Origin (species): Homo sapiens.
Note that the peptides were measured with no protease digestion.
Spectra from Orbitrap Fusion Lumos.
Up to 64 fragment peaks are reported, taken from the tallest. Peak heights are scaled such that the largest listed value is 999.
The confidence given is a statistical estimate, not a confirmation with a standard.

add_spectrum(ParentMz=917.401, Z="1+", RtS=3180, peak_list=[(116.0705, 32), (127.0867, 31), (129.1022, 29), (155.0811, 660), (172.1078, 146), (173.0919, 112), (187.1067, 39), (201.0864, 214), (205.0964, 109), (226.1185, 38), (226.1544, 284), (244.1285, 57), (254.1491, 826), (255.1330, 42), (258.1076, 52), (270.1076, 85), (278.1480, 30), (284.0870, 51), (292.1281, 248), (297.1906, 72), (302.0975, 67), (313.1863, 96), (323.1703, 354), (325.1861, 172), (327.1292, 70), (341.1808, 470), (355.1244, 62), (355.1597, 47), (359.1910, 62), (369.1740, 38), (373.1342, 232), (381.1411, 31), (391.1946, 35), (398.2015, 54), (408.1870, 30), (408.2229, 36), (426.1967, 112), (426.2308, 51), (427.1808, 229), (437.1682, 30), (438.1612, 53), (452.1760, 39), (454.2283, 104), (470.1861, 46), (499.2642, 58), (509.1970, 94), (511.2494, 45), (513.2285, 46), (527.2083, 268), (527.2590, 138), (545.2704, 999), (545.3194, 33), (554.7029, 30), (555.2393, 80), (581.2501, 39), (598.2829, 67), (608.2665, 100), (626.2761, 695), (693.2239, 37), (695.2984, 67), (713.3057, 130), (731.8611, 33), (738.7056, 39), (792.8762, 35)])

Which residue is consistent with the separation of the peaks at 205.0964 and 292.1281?
Gap 87.0317: serine (S), residue mass 87.0320.

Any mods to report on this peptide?
None.

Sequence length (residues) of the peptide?
Its length is 9 residues.

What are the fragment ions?
205.0964 y(1) +W, 292.1281 y(2) +S, 391.1946 y(3) +V, 545.2704 y(5) +PG, 201.0864 b(2) +AE, 258.1076 b(3) +G, 373.1342 b(4) +D, 470.1861 b(5) +P, 527.2083 b(6) +G, 626.2761 b(7) +V, 713.3057 b(8) +S, 527.2590 y(5)-18, 355.1244 b(4)-18, 452.1760 b(5)-18, 509.1970 b(6)-18, 608.2665 b(7)-18, 695.2984 b(8)-18, 173.0919 a(2), 598.2829 a(7), 127.0867 PG-28 internal, 155.0811 PG internal, 187.1067 VS internal, 226.1185 GVS-18 internal, 244.1285 GVS internal, 254.1491 PGV internal, 270.1076 GDP internal, 284.0870 EGD-18 internal, 302.0975 EGD internal, 327.1292 GDPG internal, 341.1808 PGVS internal, 369.1740 DPGV internal

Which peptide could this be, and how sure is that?
AEGDPGVSW
Estimated confidence: confident

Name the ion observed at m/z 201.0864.
Peak at m/z 201.0864, assigned b(2): the first 2 residues (AE), charge 1+.

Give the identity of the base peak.
m/z 545.2704: y(5), the last 5 residues (PGVSW), charge 1+.

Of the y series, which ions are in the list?
y1, y2, y3 and y5.